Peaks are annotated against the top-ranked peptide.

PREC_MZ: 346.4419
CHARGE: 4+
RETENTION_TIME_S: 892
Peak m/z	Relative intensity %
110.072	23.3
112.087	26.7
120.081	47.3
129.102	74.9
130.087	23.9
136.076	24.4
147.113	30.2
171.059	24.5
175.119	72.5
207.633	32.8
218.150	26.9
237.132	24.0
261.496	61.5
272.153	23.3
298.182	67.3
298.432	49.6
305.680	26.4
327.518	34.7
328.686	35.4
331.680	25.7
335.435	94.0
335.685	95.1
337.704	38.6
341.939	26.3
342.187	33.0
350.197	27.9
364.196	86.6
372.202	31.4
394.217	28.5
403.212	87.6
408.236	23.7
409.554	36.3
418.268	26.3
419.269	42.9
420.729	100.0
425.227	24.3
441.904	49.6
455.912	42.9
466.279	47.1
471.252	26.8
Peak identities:
| m/z | ion |
|---|---|
| 175.119 | y1 +R |
| 403.212 | y3 +PM |
| 328.686 | y5(2+) +PR |
| 372.202 | y6(2+) +S |
| 420.729 | y7(2+) +P |
| 471.252 | y8(2+) +T |
| 409.554 | y10(3+) +RE |
| 272.153 | b4(2+) |
| 364.196 | b6(2+) +PS |
| 327.518 | b8(3+) +PR |
| 425.227 | b3-17 |
| 341.939 | precursor-18(4+) |
| 342.187 | precursor-17(4+) |
| 112.087 | immonium R-17 |
Proposed sequence: RRETPSPRPMR
Probability correct: 99%
Modified residues: none; Chemical formula: C56H99N23O16S; Monoisotopic mass: 1381.7361 Da; Explained intensity: 37%; Bonds covered: 7 of 10; Measured neutral mass: 1381.738 Da; Order not fixed by the main ion series: R2-E3, P7-R8, P9-M10

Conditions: The sample originates from Homo sapiens. Sample conditions: strain: HEK293T; material: cells. Peptides were produced with trypsin as the protease. Fragmentation technique: HCD.